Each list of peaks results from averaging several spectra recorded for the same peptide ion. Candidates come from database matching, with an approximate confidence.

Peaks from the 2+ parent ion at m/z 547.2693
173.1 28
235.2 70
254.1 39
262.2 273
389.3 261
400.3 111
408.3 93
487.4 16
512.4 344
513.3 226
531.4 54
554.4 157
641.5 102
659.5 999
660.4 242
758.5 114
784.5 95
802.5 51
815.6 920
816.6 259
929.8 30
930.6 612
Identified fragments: y2 262.2; y7^2 408.3; y4 512.4; a5 554.4; y5-H2O 641.5; y5 659.5; y5 iso1 660.4; y6 758.5; y7 815.6; y7 iso1 816.6; y8 930.6
Proposed peptide: YDGVFLHDK, probability 0.99
Mods: none
Formula: C51H72N12O15
Cleavages seen: 6 of 8
Order not fixed by the main ion series: L6-H7, D8-K9

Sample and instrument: Origin (species): Zea mays. How were the ions fragmented? By HCD. MS2 resolution: low (0.5 m/z tolerance).